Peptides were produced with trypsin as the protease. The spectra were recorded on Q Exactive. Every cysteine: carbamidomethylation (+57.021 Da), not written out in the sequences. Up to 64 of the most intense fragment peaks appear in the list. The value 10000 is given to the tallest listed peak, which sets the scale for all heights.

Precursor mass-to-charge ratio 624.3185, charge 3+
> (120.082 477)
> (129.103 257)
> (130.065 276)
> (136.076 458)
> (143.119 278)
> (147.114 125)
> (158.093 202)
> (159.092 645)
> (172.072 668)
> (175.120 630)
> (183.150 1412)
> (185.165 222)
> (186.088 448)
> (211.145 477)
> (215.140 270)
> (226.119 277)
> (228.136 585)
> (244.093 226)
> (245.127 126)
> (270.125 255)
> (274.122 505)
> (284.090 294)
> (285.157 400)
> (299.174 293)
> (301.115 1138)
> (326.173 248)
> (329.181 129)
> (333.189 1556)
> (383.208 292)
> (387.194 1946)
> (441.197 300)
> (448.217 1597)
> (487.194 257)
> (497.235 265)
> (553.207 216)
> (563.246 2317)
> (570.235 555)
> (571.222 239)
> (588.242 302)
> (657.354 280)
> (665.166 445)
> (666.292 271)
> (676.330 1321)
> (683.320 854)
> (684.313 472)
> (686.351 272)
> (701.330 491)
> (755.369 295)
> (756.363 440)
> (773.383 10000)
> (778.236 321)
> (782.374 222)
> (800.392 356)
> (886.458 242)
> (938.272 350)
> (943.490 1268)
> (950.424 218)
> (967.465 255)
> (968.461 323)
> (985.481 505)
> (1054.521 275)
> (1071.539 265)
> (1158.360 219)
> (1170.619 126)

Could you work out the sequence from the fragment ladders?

The precursor at m/z 624.3185 with charge 3+ has a neutral mass of 1869.934 Da.

The y series goes from the C-terminus, and its starting value is water plus a proton (19.018):
y1 175.120: +156.102 = R
y3 333.189: +158.069 = maybe A + S, or G + T; order not shown
y4 448.217: +115.028 = D
y5 563.246: +115.029 = D
y6 676.330: +113.084 = L/I
y7 773.383: +97.053 = P
y8 886.458: +113.075 = L/I
y9 943.490: +57.032 = G
y10 1071.539: +128.049 = Q
y11 1170.619: +99.080 = V
Whole peptide (MH+) minus the last y ion: 700.32 = a gap of unknown composition

Stepping through the b ions from the N-terminus, beginning from a proton (1.007):
b2 172.072: +171.065 = maybe G + N; order not shown
b3 301.115: +129.043 = E
b4 487.194: +186.079 = W
b5 588.242: +101.048 = T
b6 701.330: +113.088 = L/I
b7 800.392: +99.062 = V
b9 985.481: +185.089 = maybe A + N, or G + Q; order not shown

These steps get as far as [171.065]EWTLVQGLPLDD[158.069]R, leaving the gaps open. Leu and Ile weigh the same, so both are written L.

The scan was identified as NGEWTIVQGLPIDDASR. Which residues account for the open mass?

171.065: NG, 171.064 by calculation
158.069: AS, 158.069 by calculation
The whole peptide comes to 1869.922 Da, against 1869.934 measured.

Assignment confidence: firm, 99%
Fragment matches: y1-17 (158.09), W immonium (159.09), b2 (172.07), y1 (175.12), int LP-28 (183.15), int QG (186.09), int LP (211.15), int TI (215.14), int VQ (228.14), y2-17 (245.13), b3-17 (284.09), int VQG (285.16), int QGL (299.17), b3 (301.12), int PID (326.17), y3 (333.19), y7^2 (387.19), int PIDD (441.20), y4 (448.22), b4 (487.19), y5 (563.25), b5-18 (570.24), b5-17 (571.22), b5 (588.24), y6 (676.33), b6-18 (683.32), b6 (701.33), y7-18 (755.37), y7-17 (756.36), y7 (773.38), b7-18 (782.37), b7 (800.39), y8 (886.46), y9 (943.49), b9-18 (967.47), b9-17 (968.46), b9 (985.48), y10-17 (1054.52), y10 (1071.54), y11 (1170.62)